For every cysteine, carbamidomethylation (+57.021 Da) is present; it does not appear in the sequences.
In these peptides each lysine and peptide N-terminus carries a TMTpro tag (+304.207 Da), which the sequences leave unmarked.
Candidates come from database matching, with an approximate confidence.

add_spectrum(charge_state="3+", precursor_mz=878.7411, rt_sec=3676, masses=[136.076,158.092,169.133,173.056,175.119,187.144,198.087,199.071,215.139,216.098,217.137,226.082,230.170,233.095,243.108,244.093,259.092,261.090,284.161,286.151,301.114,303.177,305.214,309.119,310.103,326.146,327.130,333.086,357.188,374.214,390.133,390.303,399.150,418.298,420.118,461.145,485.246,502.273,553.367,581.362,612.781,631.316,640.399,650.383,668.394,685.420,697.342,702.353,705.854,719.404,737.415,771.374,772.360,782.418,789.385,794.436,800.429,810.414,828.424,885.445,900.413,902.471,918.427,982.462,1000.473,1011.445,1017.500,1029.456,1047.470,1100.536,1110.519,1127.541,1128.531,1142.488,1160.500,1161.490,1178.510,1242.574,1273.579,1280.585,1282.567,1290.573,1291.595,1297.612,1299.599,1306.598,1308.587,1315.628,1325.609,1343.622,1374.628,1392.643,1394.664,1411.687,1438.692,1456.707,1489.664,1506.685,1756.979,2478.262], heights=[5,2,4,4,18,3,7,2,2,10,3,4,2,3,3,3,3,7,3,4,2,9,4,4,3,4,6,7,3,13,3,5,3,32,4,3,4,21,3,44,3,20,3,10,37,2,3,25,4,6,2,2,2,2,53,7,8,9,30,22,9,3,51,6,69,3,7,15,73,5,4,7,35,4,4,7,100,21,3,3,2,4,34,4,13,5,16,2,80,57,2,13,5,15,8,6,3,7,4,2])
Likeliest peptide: LYSCGDQNTLMEESAEQAQR
Chance of being right: 99%
Modifications: only the fixed ones
Molecular formula: C101[13C]7H173N29[15N]2O41S2
Error: -0.3 ppm
Bond coverage: 19 of 19
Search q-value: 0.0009
Specificity: one end was not made by the enzyme
Assigned peaks: y1 = 175.119 | y2 = 303.177 | y3 = 374.214 | y4 = 502.273 | y5 = 631.316 | y6 = 702.353 | y7 = 789.385 | y8 = 918.427 | y9 = 1047.470 | y10 = 1178.510 | y11 = 1291.595 | y12 = 1392.643 | y13 = 1506.685 | b1 = 418.298 | b2 = 581.362 | b3 = 668.394 | b4 = 828.424 | b5 = 885.445 | b6 = 1000.473 | b7 = 1128.531 | b8 = 1242.574 | b9 = 1343.622 | b10 = 1456.707 | y1-NH3 = 158.092 | y2-NH3 = 286.151 | y3-NH3 = 357.188 | y4-NH3 = 485.246 | y7-H2O = 771.374 | y7-NH3 = 772.360 | y8-H2O = 900.413 | y9-H2O = 1029.456 | y10-H2O = 1160.500 | y10-NH3 = 1161.490 | y11-H2O = 1273.579 | y12-H2O = 1374.628 | y13-NH3 = 1489.664 | b3-H2O = 650.383 | b4-H2O = 810.414 | b6-H2O = 982.462 | b7-H2O = 1110.519 | b9-H2O = 1325.609 | b10-H2O = 1438.692 | a1 = 390.303 | a2 = 553.367 | a3 = 640.399 | a4 = 800.429 | a7 = 1100.536 | a9 = 1315.628 | GD internal = 173.056 | TL-CO internal = 187.144 | NT-H2O internal = 198.087 | TL internal = 215.139 | NT internal = 216.098 | ME-CO internal = 233.095 | QN internal = 243.108 | DQ internal = 244.093 | EE internal = 259.092 | ME internal = 261.090 | GDQ internal = 301.114 | CGD internal = 333.086 | MEE internal = 390.133 | SCGD internal = 420.118 | CGDQ internal = 461.145 | imm Y = 136.076 | intact tag = 305.214

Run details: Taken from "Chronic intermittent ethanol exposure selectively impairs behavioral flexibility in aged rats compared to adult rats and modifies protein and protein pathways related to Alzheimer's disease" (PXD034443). In terms of species, the sample is from Rattus norvegicus. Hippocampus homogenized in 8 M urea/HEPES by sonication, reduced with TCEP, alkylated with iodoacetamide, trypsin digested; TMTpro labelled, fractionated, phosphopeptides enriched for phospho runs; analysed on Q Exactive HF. Sample conditions: material: hippocampus; time: young adult (8 weeks old at start); tmt mix: ethanol gavage and water gavage rats; fraction: 15. The protease here was trypsin. The data come from Q Exactive HF.